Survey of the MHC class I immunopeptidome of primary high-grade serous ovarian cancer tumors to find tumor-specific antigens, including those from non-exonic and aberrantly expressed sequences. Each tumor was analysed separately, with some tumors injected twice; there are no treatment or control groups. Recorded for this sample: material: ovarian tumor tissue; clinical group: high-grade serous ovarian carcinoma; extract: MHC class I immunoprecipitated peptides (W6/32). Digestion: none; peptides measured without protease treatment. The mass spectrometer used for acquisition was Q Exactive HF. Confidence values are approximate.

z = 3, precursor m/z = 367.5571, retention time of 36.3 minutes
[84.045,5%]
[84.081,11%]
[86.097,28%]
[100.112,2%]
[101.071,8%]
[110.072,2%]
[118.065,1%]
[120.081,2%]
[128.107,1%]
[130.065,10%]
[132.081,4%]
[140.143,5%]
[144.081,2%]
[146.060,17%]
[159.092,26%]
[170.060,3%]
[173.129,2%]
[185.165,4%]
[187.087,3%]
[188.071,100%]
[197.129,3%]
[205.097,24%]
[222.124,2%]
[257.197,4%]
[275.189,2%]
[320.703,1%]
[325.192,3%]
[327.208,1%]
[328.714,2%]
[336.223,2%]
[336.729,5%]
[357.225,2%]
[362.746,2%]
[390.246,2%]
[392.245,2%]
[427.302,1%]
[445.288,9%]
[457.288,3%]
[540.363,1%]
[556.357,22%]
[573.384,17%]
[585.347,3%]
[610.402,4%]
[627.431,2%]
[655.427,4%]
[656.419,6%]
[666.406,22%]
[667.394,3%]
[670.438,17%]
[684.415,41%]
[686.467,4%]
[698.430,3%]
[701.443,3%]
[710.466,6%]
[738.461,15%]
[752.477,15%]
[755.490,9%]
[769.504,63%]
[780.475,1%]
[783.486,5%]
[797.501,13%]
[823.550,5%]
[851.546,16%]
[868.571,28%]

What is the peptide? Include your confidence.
{"VTRAKQIVW": "very strong, 99%"}

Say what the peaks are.
205.097 [y1]; 357.225 [b3]; 556.357 [b5]; 684.415 [b6]; 797.501 [b7]; 187.087 [y1-H2O]; 666.406 [b6-H2O]; 667.394 [b6-NH3]; 780.475 [b7-NH3]; 390.246 [b7-H2O++]; 173.129 [a2]; 656.419 [a6]; 769.504 [a7]; 457.288 [internal TRAK]; 84.045 [imm(Q-NH3)]; 84.081 [imm(K-NH3)]; 86.097 [imm(L/I)]; 101.071 [imm(Q)]; 159.092 [imm(W)]

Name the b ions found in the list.
b3, b5, b6 and b7.

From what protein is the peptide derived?
Phosphoglycerate kinase 1 (PGK1, P00558), residues 328 to 336.

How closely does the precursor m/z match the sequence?
Against the calculated m/z of 367.5573, the error is -0.7 ppm.

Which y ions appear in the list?
y1.